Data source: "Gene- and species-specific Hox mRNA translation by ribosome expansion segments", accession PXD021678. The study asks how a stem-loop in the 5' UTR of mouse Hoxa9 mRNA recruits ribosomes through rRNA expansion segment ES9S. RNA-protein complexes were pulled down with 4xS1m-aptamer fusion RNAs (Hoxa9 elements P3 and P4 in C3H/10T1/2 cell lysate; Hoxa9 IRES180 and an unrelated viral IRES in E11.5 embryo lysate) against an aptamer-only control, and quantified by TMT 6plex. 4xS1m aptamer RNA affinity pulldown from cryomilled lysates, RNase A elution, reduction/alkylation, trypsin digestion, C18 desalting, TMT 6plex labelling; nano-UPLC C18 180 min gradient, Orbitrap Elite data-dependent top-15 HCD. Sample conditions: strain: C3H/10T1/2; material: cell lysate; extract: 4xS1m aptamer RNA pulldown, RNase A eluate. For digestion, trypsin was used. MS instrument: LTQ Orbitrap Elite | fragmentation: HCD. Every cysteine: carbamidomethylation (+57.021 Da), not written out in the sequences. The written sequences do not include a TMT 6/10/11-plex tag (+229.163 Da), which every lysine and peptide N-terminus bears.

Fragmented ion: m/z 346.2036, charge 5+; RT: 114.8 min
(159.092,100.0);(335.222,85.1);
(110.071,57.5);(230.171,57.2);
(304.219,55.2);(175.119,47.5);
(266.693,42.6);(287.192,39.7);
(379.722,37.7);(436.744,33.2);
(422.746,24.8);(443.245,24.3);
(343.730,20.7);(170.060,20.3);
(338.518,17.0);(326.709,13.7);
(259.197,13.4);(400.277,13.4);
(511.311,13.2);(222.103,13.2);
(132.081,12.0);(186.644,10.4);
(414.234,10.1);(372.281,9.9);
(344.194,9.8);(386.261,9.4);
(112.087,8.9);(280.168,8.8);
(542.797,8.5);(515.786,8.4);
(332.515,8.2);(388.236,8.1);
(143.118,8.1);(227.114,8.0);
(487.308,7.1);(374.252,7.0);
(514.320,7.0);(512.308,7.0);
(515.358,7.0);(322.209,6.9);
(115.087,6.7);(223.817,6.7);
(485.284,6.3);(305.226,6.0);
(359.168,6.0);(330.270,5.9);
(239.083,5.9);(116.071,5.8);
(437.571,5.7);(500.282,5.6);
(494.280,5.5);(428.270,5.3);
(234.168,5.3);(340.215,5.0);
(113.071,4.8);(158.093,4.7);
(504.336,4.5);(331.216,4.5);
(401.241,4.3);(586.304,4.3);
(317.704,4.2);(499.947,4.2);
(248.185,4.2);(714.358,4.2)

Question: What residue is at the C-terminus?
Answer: Residue: arginine (R).

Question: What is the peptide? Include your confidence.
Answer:
* GISRDNWHKR | high

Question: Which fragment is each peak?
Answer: 110.071: Imm-H, 112.087: Imm-R-17, 158.093: y1-17, 159.092: Imm-W, 175.119: y1, 223.817: y3^3, 230.171: cleaved tag, 259.197: a1, 266.693: y2^2, 287.192: b1, 322.209: b4^2, 326.709: y3-17^2, 335.222: y3^2, 359.168: int SRD, 372.281: a2, 379.722: b5^2, 400.277: b2, 414.234: y7^3, 436.744: b6^2, 443.245: y8^3, 485.284: y5^2, 487.308: b3, 542.797: y6^2

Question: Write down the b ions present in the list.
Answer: b1, b2, b3, b4, b5 and b6.

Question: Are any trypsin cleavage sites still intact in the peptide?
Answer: Total missed: 2 (after R4 and K9).